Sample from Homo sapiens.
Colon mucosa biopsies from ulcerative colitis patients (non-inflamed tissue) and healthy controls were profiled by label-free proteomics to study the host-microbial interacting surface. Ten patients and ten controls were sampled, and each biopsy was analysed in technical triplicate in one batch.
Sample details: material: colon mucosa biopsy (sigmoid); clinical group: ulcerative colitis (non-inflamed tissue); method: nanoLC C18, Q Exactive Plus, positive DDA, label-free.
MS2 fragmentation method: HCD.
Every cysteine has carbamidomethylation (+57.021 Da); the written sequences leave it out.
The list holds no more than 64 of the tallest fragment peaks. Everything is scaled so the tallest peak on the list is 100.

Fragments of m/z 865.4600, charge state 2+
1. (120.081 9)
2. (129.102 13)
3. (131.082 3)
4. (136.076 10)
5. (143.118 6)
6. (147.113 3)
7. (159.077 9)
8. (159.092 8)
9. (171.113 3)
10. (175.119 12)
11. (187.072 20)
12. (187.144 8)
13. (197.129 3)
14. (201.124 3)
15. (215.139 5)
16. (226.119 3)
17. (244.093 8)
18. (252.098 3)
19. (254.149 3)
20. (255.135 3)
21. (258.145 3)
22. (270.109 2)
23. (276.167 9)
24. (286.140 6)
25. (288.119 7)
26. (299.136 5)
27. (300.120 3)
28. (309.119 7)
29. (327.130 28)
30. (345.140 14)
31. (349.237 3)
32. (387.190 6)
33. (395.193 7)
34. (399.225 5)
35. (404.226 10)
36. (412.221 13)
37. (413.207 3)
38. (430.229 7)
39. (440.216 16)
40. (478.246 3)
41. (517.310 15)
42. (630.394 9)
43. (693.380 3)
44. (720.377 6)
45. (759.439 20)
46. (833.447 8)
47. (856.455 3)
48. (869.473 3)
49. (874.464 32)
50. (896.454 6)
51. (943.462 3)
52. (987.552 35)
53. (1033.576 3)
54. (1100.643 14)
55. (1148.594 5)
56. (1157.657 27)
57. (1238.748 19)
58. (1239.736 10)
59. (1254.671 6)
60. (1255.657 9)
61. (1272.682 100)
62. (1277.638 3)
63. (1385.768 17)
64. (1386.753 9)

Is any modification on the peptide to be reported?
Yes. To report: deamidation on N6.

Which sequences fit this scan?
{"GEGTIN[Deamidated]GLLDELLQTR": "90%"}

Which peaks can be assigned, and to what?
internal GL-CO 143.118; a2 159.077; internal GL 171.113; y1 175.119; b2 187.072; internal TI-CO 187.144; internal TI-H2O 197.129; internal TI 215.139; b3 244.093; internal EGT-H2O 270.109; y2 276.167; internal IN[Deamidated]G 286.140; internal EGT 288.119; b4-H2O 327.130; b4 345.140; internal GTIN[Deamidated] 387.190; internal IN[Deamidated]GL 399.225; y3 404.226; b5-H2O 440.216; y4 517.310; y5 630.394; y12 2+ 693.380; y6 759.439; y7 874.464; y8 987.552; y10 1157.657; y11-H2O 1254.671; y11-NH3 1255.657; y11 1272.682; y12 1385.768

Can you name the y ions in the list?
y1, y2, y3, y4, y5, y6, y7, y8, y10, y11 and y12.

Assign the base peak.
The identity of the m/z 1272.682 peak is y11: the last 11 residues (NGLLDELLQTR), charge 1+.